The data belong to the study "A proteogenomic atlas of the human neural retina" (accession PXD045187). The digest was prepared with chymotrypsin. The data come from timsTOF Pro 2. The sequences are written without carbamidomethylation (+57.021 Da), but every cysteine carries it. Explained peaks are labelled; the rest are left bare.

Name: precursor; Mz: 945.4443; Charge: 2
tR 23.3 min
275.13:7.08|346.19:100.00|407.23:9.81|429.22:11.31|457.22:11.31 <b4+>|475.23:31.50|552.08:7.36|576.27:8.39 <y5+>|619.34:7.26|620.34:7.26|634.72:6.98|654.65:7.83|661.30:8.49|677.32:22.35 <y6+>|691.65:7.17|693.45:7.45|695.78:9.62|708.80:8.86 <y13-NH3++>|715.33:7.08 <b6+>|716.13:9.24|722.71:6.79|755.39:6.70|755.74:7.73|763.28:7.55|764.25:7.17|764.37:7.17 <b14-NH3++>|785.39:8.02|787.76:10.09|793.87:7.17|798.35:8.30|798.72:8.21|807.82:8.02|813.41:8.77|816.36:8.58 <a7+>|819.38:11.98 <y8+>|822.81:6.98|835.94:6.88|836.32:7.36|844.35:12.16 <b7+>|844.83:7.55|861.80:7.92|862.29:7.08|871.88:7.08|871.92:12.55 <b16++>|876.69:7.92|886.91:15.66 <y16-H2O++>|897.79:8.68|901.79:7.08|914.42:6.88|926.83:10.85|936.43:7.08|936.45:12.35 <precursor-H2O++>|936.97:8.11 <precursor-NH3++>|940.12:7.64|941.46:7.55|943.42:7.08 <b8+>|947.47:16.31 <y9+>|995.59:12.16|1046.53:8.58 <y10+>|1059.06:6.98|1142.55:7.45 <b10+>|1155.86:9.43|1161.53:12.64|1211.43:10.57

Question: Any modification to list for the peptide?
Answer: No modification to report.

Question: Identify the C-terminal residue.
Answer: E, that is, glutamate.

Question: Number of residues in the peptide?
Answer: 17 residues in total.

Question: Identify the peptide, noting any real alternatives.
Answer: VELDEEEVKAATTEPTE 99%

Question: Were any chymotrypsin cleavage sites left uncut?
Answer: The enzyme failed to cut after L3, giving a count of 1.

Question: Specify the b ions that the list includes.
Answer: b4, b6, b7, b8, b10 and b16.

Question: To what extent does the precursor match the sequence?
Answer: Expected m/z 945.4468; deviation -2.6 ppm.